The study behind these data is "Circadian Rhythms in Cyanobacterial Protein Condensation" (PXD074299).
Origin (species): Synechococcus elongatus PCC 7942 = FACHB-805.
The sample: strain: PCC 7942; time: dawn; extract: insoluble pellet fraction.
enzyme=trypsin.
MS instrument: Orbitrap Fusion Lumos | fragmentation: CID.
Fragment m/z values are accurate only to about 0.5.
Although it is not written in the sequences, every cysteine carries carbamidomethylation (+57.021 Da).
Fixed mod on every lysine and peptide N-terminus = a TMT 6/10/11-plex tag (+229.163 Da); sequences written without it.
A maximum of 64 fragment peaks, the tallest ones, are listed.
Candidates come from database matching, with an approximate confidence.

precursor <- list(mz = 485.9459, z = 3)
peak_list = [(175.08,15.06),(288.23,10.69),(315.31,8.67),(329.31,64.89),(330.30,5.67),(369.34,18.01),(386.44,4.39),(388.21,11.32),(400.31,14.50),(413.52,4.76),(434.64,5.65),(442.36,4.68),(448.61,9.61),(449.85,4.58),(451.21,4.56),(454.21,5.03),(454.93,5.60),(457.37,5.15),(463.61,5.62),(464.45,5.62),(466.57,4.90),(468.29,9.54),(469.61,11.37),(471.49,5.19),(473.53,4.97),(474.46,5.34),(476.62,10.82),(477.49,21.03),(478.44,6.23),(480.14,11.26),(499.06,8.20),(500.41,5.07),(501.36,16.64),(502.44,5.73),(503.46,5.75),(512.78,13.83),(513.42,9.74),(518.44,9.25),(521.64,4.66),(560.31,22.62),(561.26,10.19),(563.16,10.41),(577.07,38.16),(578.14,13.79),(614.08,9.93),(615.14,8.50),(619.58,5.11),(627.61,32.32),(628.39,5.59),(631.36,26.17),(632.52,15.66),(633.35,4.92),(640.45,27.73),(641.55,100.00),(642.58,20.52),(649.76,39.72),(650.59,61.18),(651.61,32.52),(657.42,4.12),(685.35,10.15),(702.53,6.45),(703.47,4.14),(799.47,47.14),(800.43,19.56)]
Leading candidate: ASLRPAAGAQER (very strong, 99%)
Chemical formula: C58[13C]4H107N20[15N]O19
Matched intensity: 52%
From protein: Phycobiliprotein ApcE (apcE, P28035)
Observed mass: 1454.816 Da
Residues the ladder does not order: A1-S2
Assigned peaks: 175.08 is y1, 329.31 is b4++, 388.21 is b2, 400.31 is y8++, 413.52 is b6++, 468.29 is b8-H2O++, 477.49 is b8++, 480.14 is p-H2O+++, 501.36 is b3, 502.44 is b3 M+1, 512.78 is b9++, 560.31 is y5, 561.26 is y5 M+1, 577.07 is b10++, 631.36 is y6, 640.45 is b4-NH3, 641.55 is b11++, 657.42 is b4, 685.35 is y7-NH3, 702.53 is y7, 799.47 is y8, 800.43 is y8 M+1